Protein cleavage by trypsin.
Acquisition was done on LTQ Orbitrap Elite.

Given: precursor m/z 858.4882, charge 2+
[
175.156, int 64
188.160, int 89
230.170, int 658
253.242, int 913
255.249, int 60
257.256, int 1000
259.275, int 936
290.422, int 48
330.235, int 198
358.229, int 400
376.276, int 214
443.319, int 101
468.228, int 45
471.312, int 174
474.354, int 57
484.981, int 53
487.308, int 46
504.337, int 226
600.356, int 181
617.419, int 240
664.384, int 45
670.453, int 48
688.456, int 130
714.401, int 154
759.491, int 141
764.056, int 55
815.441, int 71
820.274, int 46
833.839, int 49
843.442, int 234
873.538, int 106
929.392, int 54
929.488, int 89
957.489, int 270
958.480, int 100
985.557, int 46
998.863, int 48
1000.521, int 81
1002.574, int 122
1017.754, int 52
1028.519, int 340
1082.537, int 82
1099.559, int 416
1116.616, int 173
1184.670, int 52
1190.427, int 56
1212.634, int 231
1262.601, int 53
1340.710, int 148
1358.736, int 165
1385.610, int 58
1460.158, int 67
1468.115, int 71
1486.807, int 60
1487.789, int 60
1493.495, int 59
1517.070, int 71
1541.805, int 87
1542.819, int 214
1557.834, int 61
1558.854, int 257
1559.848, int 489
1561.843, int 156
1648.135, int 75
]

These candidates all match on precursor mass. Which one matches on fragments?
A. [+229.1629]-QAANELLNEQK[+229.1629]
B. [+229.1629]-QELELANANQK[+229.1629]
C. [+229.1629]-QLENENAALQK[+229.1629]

[+229.1629]-QLENENAALQK[+229.1629], option C. The b and y ions that match come to 6 for A, 8 for B and 19 for C.

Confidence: secure
Ion assignments:
cleaved tag: 230.170
a_1: 330.235
b_1: 358.229
y_1: 376.276
a_2: 443.319
b_2: 471.312
y_2-NH3: 487.308
y_2: 504.337
b_3: 600.356
y_3: 617.419
y_4: 688.456
b_4: 714.401
y_5: 759.491
b_5: 843.442
y_6: 873.538
a_6: 929.488
b_6: 957.489
y_7-NH3: 985.557
a_7: 1000.521
y_7: 1002.574
b_7: 1028.519
b_8-NH3: 1082.537
b_8: 1099.559
y_8: 1116.616
b_9: 1212.634
b_10: 1340.710
y_10: 1358.736